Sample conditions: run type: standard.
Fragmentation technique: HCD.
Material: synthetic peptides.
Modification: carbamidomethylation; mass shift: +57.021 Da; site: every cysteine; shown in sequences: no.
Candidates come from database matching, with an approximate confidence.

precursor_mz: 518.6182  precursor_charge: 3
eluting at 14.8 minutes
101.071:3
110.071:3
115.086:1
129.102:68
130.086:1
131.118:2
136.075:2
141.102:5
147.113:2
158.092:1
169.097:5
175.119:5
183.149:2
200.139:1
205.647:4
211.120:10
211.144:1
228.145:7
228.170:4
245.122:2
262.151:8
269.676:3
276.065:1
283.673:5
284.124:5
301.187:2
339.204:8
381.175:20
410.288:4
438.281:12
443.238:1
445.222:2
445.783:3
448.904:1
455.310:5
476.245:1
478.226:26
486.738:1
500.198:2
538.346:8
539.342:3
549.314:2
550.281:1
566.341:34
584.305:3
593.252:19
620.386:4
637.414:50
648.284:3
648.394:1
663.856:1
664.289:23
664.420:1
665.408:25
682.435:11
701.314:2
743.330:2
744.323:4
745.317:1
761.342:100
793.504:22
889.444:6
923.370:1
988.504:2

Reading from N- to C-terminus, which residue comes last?
It is arginine (R).

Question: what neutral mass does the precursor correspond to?
Taking the proton mass 1.00728 off the m/z and then multiplying by 3 gives 1552.833 Da.

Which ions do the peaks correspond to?
175.119 y1; 262.151 y2; 478.226 y4; 593.252 y5; 664.289 y6; 761.342 y7; 381.175 y7++; 889.444 y8; 445.222 y8++; 988.504 y9; 663.856 y12++; 228.145 b2; 438.281 b4; 566.341 b5; 283.673 b5++; 665.408 b6; 793.504 b7; 445.783 b8++; 158.092 y1-NH3; 245.122 y2-NH3; 743.330 y7-H2O; 211.120 b2-NH3; 549.314 b5-NH3; 410.288 a4; 538.346 a5; 637.414 a6; 141.102 internal-PA-CO; 169.097 internal-PA; 183.149 internal-PI-CO; 211.144 internal-PI; 228.170 internal-VK; 284.124 internal-PAD; 339.204 internal-PIQ; 500.198 internal-PADSE; 101.071 Imm-Q

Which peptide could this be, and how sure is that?
ARPIQVKPADSESR
Match confidence: very strong, 99%
Next best: none in contention

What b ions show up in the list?
b2, b4, b5, b6, b7 and b8.

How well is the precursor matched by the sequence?
Since the calculated m/z is 518.6180, the error works out to +0.4 ppm.

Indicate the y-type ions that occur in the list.
y1, y2, y4, y5, y6, y7, y8, y9 and y12.